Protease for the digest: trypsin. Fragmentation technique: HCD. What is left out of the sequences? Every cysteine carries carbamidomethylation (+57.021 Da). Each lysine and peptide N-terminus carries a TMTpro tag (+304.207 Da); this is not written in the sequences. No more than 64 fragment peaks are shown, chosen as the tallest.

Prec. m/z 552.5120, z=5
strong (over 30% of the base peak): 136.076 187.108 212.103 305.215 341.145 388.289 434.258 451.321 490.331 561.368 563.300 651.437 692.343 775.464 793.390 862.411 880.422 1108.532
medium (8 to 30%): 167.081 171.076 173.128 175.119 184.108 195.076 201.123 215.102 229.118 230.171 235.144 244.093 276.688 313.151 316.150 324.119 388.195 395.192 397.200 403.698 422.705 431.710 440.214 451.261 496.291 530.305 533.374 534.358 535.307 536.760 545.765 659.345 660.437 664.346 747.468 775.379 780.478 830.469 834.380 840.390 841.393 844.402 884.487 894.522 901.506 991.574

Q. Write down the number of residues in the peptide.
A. Residue count: 17.

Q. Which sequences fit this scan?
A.
1. EEETSIDVAGKPNEVTK [firm]

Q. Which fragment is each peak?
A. y2^2 276.688, intact tag 305.215, internal SID 316.150, internal PNE 341.145, b1 434.258, internal PNEV 440.214, y1 451.321, y6^2 496.291, y2-H2O 534.358, a2 535.307, internal AGK 561.368, b2 563.300, y3 651.437, internal VAGK 660.437, a3 664.346, b3 692.343, b4-H2O 775.379, y4 780.478, b4 793.390, b5-H2O 862.411, b5 880.422, b11^2 884.487, y5 894.522, y6 991.574, b7 1108.532

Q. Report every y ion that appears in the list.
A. y1, y2, y3, y4, y5 and y6.

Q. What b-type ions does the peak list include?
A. b1, b2, b3, b4, b5, b7 and b11.